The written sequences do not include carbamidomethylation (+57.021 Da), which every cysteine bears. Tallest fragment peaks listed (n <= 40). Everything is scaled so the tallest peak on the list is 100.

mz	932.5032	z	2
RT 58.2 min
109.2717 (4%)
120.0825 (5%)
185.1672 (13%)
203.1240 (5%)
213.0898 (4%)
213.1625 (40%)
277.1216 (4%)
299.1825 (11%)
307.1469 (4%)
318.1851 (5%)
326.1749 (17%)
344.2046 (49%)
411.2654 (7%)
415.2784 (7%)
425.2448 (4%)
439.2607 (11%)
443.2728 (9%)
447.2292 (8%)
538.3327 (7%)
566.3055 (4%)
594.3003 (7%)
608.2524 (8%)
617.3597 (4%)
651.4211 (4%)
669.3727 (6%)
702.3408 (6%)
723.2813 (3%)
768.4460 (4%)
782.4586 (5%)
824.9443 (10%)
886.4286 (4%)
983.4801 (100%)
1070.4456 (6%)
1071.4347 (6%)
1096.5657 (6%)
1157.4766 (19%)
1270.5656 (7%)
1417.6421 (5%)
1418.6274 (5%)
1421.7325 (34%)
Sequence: VIMVPDLIPPSPEAEEK, 90%
Mods: none | Calculated monoisotopic mass: 1862.9700 Da | Mass error: +11.7 ppm | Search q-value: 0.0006 | Source protein: HAD family phosphatase (RAK27_16300, A0AAW9K307) | Protein's organism: Carnobacterium maltaromaticum | Order not fixed by the main ion series: V1-I2, P5-L7, P10-S11, P12-K17
Annotation:
- 185.1672: a(2)
- 213.0898: int PD
- 213.1625: b(2)
- 326.1749: int PDL
- 344.2046: b(3)
- 415.2784: a(4)
- 425.2448: int VPDL
- 439.2607: int PDLI
- 443.2728: b(4)
- 702.3408: y(6)
- 768.4460: b(7)
- 886.4286: y(8)
- 983.4801: y(9)
- 1096.5657: y(10)
- 1421.7325: y(13)

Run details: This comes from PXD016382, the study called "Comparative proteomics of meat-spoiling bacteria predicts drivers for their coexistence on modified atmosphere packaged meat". Sample conditions: material: bacterial cells; medium: meat simulation medium; time: exponential growth phase. Digestion: trypsin. The spectra come from Q Exactive HF-X, and fragmentation was by HCD.